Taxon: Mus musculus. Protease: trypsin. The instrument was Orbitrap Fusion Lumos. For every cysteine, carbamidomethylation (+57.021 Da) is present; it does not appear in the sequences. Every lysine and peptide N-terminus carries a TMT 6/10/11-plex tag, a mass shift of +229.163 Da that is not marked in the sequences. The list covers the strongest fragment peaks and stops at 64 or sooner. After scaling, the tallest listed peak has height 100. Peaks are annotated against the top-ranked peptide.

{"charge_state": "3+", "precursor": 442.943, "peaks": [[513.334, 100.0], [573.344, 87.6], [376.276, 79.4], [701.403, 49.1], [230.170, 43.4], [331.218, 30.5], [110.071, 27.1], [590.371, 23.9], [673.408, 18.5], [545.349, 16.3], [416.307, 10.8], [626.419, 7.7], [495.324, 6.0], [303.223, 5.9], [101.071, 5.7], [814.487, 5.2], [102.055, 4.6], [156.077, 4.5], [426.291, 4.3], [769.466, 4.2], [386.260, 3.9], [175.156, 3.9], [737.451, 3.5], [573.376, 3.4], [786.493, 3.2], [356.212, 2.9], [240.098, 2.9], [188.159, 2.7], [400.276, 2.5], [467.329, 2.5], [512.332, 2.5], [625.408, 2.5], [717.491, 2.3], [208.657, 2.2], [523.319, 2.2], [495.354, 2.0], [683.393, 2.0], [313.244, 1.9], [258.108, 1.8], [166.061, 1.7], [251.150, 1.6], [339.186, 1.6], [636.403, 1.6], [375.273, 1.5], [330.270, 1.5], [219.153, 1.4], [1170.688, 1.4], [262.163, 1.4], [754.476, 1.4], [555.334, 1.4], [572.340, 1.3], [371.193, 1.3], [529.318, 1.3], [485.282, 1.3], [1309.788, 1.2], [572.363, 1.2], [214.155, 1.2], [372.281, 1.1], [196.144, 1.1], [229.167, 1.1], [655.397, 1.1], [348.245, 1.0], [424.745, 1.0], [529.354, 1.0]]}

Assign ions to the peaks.
ion	m/z
y2	513.33
b3	573.34
y1	376.28
b4	701.40
intact tag	230.17
b1	331.22
immonium H	110.07
a4	673.41
a3	545.35
a2	416.31
y3	626.42
y2-H2O	495.32
a1	303.22
immonium Q	101.07
b5	814.49
immonium E	102.06
b2-H2O	426.29
y4-NH3	737.45
a5	786.49
internal EQ-H2O	240.10
b4-H2O	683.39
internal EQ	258.11
internal IH	251.15
y4	754.48
b3-H2O	555.33
internal IEQ	371.19

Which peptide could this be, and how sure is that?
* TIEQIHK (0.99)

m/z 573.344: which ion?
The peak at m/z 573.344 is b3: the first 3 residues (TIE), charge 1+.